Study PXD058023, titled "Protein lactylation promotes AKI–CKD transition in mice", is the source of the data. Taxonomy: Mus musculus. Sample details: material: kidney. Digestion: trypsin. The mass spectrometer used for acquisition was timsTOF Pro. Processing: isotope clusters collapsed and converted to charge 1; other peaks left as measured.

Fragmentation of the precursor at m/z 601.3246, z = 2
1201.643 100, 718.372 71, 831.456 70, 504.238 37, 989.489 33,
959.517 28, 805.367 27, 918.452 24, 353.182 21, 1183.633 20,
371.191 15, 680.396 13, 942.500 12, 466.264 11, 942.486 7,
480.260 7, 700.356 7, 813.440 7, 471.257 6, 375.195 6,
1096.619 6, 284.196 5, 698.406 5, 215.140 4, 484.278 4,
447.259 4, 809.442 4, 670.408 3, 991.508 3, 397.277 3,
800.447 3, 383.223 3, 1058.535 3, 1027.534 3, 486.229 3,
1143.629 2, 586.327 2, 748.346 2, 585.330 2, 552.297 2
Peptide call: ELQLK(hib)EEAR
Match probability: 90%
Chemical formula: C51H88N14O19 | Intensity explained: 73% | Protein's organism: Mus musculus
Peak identities:
a2 215.140
b3-H2O 353.182
b3 371.191
y3 375.195
b4-H2O 466.264
y7-H2O 2+ 471.257
y7 2+ 480.260
b4 484.278
y4-H2O 486.229
y4 504.238
a5 670.408
b5-H2O 680.396
b5 698.406
y5-H2O 700.356
y5 718.372
b6-H2O 809.442
y6-H2O 813.440
y6 831.456
y7-NH3 942.486
y7 959.517
b8 1027.534
precursor 1201.643